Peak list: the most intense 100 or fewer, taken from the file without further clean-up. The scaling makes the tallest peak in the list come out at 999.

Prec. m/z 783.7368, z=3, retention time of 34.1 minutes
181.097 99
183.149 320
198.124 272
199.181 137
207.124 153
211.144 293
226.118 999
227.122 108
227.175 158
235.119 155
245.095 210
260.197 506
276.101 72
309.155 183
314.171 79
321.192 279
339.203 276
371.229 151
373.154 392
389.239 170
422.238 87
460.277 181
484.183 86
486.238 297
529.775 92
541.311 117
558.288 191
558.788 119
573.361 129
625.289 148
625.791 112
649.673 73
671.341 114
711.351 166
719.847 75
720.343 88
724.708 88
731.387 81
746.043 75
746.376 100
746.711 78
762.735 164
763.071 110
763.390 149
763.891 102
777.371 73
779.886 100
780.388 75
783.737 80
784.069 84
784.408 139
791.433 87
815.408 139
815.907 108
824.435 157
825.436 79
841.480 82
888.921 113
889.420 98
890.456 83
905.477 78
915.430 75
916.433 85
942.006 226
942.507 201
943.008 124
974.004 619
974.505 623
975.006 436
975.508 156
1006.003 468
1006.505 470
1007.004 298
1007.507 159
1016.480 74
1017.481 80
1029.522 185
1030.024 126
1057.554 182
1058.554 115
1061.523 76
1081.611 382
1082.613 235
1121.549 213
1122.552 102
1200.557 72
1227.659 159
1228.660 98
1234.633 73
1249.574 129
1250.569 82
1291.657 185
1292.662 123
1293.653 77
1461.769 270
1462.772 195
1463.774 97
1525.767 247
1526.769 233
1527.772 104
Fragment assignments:
183.149: a2
211.144: b2
260.197: y2
314.171: internal LAE
321.192: b3-H2O
339.203: b3
371.229: y3-H2O
373.154: internal QPM(ox)
389.239: y3
460.277: y4
486.238: internal PM(ox)QL
529.775: b9²⁺
558.288: b10²⁺
558.788: b10²⁺ M+1
573.361: y5
711.351: b6
731.387: y14-CH4SO²⁺
746.043: y20³⁺
746.376: y20³⁺ M+1
746.711: y20³⁺ M+2
763.390: y14²⁺
763.891: y14²⁺ M+1
779.886: b14²⁺
780.388: b14²⁺ M+1
783.737: prec³⁺
784.069: prec³⁺ M+1
784.408: prec³⁺ M+2
791.433: y7
815.408: b15²⁺
815.907: b15²⁺ M+1
824.435: b7
825.436: b7 M+1
841.480: y8-CH4SO
888.921: b16²⁺
889.420: b16²⁺ M+1
905.477: y8
974.004: y18-CH4SO²⁺
974.505: y18-CH4SO²⁺ M+1
975.006: y18-CH4SO²⁺ M+2
975.508: y18-CH4SO²⁺ M+3
1006.003: y18²⁺
1006.505: y18²⁺ M+1
1007.004: y18²⁺ M+2
1007.507: y18²⁺ M+3
1057.554: y10-CH4SO
1058.554: y10-CH4SO M+1
1061.523: y19-NH3²⁺
1121.549: y10
1122.552: y10 M+1
1227.659: y12-CH4SO
1228.660: y12-CH4SO M+1
1234.633: y11
1291.657: y12
1292.662: y12 M+1
1461.769: y14-CH4SO
1462.772: y14-CH4SO M+1
1463.774: y14-CH4SO M+2
1525.767: y14
1526.769: y14 M+1
1527.772: y14 M+2
Rank 1: LPQPM(ox)QLPHGLSENAM(ox)LAELK
Conf.: 99%
Modifications: oxidation on M5 and oxidation on M16
Monoisotopic mass: 2348.1868 Da
Precursor error: +0.7 ppm
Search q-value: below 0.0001
Protein's organism: Aliivibrio salmonicida
Neutral mass: 2348.189 Da
Stretches of unproven order: P4-Q6, P8-H9, S12-E13, L20-K21

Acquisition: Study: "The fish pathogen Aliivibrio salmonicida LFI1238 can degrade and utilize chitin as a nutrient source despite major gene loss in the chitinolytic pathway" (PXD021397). Sampled organism(s): Aliivibrio salmonicida LFI1238. Cultures in minimal medium with 1% beta-chitin harvested at mid-exponential phase; supernatant, pellet and chitin-bound fractions; BugBuster lysis, TCA precipitation, short SDS-gel cleanup, in-gel trypsin digestion, C18 ZipTip; label-free LC-MS/MS on Q Exactive. Recorded for this sample: strain: LFI1238; medium: minimal medium with 1% beta-chitin as sole carbon source; time: mid-exponential phase. The digest was prepared with trypsin. Fragmentation: HCD; instrument: Q Exactive.